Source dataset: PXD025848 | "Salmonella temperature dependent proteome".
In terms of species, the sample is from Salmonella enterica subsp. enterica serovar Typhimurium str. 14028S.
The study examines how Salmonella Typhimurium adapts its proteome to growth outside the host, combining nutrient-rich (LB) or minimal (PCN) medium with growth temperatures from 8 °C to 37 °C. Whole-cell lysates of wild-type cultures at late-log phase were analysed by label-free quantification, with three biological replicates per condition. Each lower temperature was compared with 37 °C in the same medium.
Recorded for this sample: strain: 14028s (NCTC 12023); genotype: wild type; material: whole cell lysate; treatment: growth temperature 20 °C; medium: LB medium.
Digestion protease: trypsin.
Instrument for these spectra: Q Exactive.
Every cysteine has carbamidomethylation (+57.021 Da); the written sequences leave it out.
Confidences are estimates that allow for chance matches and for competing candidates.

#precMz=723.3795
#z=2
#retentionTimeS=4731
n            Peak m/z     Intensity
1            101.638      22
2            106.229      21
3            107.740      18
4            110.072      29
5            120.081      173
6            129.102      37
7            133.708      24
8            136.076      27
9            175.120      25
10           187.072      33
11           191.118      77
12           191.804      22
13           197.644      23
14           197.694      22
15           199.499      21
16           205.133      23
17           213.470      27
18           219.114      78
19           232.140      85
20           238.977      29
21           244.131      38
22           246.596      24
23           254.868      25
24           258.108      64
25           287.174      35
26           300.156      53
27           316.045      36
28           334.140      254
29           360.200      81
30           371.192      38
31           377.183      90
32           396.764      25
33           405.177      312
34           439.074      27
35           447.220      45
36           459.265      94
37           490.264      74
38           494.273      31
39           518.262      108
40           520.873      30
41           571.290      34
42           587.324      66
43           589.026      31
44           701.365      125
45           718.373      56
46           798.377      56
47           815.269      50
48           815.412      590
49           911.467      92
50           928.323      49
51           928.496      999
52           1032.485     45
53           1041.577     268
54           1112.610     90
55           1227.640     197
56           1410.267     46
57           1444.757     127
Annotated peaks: [(928.496, "y8"), (815.412, "y7"), (405.177, "b4"), (1041.577, "y9"), (334.140, "b3"), (1227.640, "y11"), (120.081, "imm F"), (701.365, "y6"), (518.262, "b5"), (459.265, "y4"), (911.467, "y8-17"), (1112.610, "y10"), (377.183, "a4"), (232.140, "y2"), (360.200, "y3"), (219.114, "b2"), (191.118, "a2"), (490.264, "a5"), (587.324, "y5"), (258.108, "ADA internal"), (798.377, "y7-17"), (300.156, "DAI internal"), (371.192, "ADAI internal"), (187.072, "AD internal"), (175.120, "y1")]
Rank 1: FADAIINNQVQGR
Match confidence: 99%
Modified residues: none
Elemental formula: C62H100N20O20
Theoretical neutral mass: 1444.7423 Da
Precursor error: +1.5 ppm
Share of listed intensity explained: 79%
Cleavages seen: 11 of 12
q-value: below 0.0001
Observed mass: 1444.744 Da
Stretches of unproven order: F1-A2